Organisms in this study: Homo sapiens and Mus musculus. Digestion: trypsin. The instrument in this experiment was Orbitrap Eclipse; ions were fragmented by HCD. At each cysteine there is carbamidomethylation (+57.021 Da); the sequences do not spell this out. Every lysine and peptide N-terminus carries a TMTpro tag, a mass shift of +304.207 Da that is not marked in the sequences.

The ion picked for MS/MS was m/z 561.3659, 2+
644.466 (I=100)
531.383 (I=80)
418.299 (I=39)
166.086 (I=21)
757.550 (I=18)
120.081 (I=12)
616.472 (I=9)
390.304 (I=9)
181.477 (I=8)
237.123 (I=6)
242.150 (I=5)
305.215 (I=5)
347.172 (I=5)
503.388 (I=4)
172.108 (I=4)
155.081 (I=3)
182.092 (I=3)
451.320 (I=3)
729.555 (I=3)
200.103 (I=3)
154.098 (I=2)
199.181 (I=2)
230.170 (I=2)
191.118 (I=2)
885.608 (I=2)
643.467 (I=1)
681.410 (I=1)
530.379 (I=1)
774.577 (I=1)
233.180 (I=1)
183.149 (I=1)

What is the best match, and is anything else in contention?
- LLLIQAF | firm, 99%

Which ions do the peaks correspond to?
166.09 [y1], 237.12 [y2], 418.30 [b1], 531.38 [b2], 644.47 [b3], 757.55 [b4], 885.61 [b5], 347.17 [y3-H2O], 390.30 [a1], 503.39 [a2], 616.47 [a3], 729.56 [a4], 172.11 [int QA-CO], 200.10 [int QA], 242.15 [int IQ], 120.08 [imm(F)], 305.22 [tag ion]

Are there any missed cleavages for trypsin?
No, none.

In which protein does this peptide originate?
Cytoplasmic dynein 1 heavy chain 1 (DYNC1H1, Q14204, Homo sapiens), residues 3990 to 3996; the same sequence is also encoded elsewhere (other genes: 1).

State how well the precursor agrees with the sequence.
We calculate m/z 561.3663, so the error is -0.7 ppm.